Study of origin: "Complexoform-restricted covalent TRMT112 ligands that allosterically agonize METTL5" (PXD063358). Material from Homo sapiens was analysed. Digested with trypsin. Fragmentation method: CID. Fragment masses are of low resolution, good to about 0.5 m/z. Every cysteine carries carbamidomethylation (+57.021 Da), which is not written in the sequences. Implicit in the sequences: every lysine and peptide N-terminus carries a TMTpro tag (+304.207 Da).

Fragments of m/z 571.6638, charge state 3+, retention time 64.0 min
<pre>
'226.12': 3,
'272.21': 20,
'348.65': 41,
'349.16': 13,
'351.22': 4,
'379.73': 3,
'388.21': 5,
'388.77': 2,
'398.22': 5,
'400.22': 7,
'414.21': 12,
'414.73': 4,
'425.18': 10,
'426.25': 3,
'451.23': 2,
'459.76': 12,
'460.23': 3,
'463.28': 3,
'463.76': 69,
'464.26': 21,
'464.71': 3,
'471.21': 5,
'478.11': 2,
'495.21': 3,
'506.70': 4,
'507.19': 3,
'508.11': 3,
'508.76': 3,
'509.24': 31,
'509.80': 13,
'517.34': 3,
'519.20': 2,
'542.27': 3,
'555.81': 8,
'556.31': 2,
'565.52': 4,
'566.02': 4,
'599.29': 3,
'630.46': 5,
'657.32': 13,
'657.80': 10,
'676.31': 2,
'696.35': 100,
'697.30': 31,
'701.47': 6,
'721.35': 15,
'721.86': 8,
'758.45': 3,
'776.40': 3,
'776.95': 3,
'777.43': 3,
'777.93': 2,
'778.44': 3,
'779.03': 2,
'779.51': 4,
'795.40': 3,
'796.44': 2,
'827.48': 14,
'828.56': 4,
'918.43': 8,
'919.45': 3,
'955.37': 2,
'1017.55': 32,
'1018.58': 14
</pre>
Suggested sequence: IVLAGCVPQAQPR
ID confidence: very strong
Mods: only the fixed ones | Elemental formula: C69[13C]7H130N20[15N]2O20S | Calculated mass: 1711.9728 Da | Precursor error: -1.9 ppm | Explained intensity: 58% | Protein match: Threonylcarbamoyladenosine tRNA methylthiotransferase (CDKAL1, Q5VV42) | Taxon: Homo sapiens | Precursor neutral mass: 1711.970 Da | Order not fixed by the main ion series: I1-V2, P12-R13
Annotation:
  272.21 y2
  348.65 y6++
  398.22 y7++
  400.22 y3
  459.76 b6++
  471.21 y4
  506.70 y9++
  509.24 b7++
  517.34 b2
  542.27 y10++
  599.29 y5
  630.46 b3
  657.32 b10++
  696.35 y6
  697.30 y6 isotope
  701.47 b4
  721.35 b11++
  758.45 b5
  778.44 y7-NH3
  795.40 y7
  918.43 b6
  919.45 b6 isotope
  955.37 y8
  1017.55 b7
  1018.58 b7 isotope